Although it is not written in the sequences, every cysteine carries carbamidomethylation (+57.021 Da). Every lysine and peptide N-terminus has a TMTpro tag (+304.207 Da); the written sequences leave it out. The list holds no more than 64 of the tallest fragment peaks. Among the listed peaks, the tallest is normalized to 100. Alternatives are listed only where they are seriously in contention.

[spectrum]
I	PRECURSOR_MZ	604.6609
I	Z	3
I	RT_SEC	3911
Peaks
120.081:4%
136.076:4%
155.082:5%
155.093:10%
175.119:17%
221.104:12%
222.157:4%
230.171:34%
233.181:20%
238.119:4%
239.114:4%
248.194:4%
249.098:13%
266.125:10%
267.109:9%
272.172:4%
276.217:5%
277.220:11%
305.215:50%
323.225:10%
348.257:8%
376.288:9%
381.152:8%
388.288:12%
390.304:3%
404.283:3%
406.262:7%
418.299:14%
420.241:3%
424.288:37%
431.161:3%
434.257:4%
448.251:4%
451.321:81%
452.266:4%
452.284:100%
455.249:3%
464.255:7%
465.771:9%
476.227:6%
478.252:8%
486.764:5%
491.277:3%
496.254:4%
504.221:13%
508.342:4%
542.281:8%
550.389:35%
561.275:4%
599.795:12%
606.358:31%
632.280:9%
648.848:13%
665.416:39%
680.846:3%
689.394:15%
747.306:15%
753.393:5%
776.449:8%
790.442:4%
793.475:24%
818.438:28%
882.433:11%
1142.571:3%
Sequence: FPGM(ox)EHQDVK [secure]
Modified residues: oxidation on M4
Share of listed intensity explained: 63%
Bonds covered: 8 of 9
Source protein: RAS protein activator like 1 (Rasal1, D3ZHY9)
Residues: 451-460
Measured neutral mass: 1810.961 Da
Peak labels:
| m/z | ion |
|---|---|
| 452.284 | b1+ |
| 451.321 | y1+ |
| 305.215 | cleaved tag |
| 665.416 | y3+ |
| 424.288 | a1+ |
| 550.389 | y2+ |
| 606.358 | b3+ |
| 818.438 | b5-CH4SO+ |
| 793.475 | y4+ |
| 689.394 | b4-CH4SO+ |
| 249.098 | internal EH-H2O |
| 648.848 | y9-CH4SO++ |
| 882.433 | b5+ |
| 266.125 | internal HQ |
| 267.109 | internal EH |
| 465.771 | y5++ |
| 381.152 | internal HQD |
| 776.449 | y4-NH3+ |
| 753.393 | b4+ |
| 155.082 | internal PG |
| 239.114 | internal EH-CO |
| 120.081 | imm. F |
| 431.161 | internal PGM(ox)E |
| 680.846 | y9++ |

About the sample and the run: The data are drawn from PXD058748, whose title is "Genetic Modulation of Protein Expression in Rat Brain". The specimen is from Rattus norvegicus. The sample: material: whole brain. The protein sample was treated with trypsin for digestion. Recorded with HCD fragmentation (instrument: Orbitrap Fusion).